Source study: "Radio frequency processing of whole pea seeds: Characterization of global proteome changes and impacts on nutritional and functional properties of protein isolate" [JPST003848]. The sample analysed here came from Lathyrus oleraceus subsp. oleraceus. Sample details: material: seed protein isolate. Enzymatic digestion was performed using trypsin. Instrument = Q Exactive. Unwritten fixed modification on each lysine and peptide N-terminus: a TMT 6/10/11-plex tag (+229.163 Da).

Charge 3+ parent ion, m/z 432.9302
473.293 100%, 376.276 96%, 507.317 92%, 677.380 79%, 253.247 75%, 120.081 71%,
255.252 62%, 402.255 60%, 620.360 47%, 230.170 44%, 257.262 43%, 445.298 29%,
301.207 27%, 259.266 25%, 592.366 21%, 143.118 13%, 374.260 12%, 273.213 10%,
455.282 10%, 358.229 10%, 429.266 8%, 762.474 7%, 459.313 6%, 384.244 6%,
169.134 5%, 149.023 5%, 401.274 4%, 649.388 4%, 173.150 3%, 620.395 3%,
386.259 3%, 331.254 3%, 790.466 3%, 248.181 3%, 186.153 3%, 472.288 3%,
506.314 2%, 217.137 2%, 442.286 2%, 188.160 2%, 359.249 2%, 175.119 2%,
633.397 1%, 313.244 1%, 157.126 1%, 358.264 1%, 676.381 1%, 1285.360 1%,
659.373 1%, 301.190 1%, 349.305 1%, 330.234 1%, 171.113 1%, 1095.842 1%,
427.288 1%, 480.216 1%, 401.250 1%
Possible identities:
* ATAFGLMK | 99%
Elemental formula: C54[13C]8H103N11[15N]2O14S; Precursor mass error: +0.8 ppm; Share of listed intensity explained: 72%; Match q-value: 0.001; Observed mass: 1295.769 Da; Order not fixed by the main ion series: none
Ion assignments: {"473.293": "b3", "376.276": "y1", "507.317": "y2", "677.380": "b5", "120.081": "imm(F)", "402.255": "b2", "620.360": "b4", "230.170": "intact tag", "445.298": "a3", "301.207": "b1", "592.366": "a4", "143.118": "internal-GL-CO", "374.260": "a2", "273.213": "a1", "455.282": "b3-H2O", "762.474": "a6", "384.244": "b2-H2O", "649.388": "a5", "620.395": "y3", "790.466": "b6", "359.249": "y1-NH3", "358.264": "y1-H2O", "659.373": "b5-H2O", "171.113": "internal-GL"}